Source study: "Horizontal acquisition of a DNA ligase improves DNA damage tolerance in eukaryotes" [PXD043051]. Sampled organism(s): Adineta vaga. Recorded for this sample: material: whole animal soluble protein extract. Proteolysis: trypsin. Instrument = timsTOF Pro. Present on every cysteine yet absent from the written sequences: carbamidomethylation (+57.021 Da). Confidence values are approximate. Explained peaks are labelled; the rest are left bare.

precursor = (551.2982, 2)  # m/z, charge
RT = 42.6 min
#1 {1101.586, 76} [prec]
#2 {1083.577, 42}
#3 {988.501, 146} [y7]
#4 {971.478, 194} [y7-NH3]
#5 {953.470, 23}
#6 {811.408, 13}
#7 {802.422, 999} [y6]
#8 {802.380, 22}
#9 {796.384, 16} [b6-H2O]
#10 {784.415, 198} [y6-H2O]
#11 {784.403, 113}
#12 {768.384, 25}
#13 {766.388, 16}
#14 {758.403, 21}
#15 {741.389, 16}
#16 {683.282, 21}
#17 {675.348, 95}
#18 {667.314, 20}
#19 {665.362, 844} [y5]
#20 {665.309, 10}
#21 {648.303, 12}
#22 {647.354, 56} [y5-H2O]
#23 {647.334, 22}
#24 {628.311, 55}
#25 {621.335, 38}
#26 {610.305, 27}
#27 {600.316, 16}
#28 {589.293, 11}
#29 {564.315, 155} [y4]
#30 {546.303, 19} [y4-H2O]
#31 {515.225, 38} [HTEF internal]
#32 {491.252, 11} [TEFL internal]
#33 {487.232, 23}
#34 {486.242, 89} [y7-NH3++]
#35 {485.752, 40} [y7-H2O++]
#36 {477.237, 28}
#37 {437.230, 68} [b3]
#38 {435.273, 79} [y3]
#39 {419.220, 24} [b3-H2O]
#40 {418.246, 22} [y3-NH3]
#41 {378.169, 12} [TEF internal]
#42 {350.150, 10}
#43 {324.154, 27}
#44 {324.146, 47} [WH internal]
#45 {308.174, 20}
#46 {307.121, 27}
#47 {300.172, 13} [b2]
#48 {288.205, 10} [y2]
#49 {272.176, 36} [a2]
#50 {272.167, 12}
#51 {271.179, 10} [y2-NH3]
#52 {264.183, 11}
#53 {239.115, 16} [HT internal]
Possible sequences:
#1 LWHTEFLR	very high
Mods: none | Matched intensity: 81% | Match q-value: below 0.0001 | Measured neutral mass: 1100.582 Da